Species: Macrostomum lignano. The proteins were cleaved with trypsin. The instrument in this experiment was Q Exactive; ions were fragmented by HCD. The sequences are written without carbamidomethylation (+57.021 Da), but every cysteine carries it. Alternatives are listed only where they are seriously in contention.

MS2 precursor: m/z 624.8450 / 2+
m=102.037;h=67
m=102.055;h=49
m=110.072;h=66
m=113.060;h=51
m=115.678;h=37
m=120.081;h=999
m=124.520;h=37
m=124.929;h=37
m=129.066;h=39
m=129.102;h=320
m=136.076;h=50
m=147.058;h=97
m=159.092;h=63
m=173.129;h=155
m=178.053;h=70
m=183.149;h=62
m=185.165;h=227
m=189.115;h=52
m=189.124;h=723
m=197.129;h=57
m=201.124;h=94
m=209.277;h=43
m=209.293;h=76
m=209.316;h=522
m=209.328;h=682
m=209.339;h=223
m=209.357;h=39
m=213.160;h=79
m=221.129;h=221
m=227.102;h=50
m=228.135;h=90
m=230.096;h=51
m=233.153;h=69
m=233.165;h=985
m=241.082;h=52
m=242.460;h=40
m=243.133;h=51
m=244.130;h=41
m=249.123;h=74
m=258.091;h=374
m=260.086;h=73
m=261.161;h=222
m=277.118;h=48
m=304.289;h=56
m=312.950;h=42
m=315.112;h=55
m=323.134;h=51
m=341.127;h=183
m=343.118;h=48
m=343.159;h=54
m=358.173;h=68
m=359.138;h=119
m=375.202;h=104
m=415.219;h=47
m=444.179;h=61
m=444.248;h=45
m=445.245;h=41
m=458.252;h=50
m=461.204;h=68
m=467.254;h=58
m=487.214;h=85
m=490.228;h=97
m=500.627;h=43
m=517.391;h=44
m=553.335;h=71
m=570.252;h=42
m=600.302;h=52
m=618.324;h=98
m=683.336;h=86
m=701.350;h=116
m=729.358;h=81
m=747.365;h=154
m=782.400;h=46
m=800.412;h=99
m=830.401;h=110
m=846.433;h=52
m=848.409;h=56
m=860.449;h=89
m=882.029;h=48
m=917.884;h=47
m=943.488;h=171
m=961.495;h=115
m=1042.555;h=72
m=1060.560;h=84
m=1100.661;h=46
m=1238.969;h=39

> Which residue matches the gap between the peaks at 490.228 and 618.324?
Taking the difference yields 128.096, in agreement with lysine (K), residue mass 128.095.

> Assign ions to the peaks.
189.124 is y2 +IG; 261.161 is b2 +FI; 375.202 is b3 +N; 490.228 is b4 +D; 618.324 is b5 +K; 747.365 is b6 +E; 860.449 is b7 +I; 961.495 is b8 +T; 1060.560 is b9 +V; 358.173 is b3-NH3; 729.358 is b6-H2O; 943.488 is b8-H2O; 1042.555 is b9-H2O; 233.165 is a2; 343.159 is int. IND; 487.214 is int. NDKE; 102.055 is immonium E; 120.081 is immonium F

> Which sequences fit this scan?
{"FINDKEITVIG": "very high"}

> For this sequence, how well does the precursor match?
A theoretical m/z of 624.8454 puts the error at -0.6 ppm.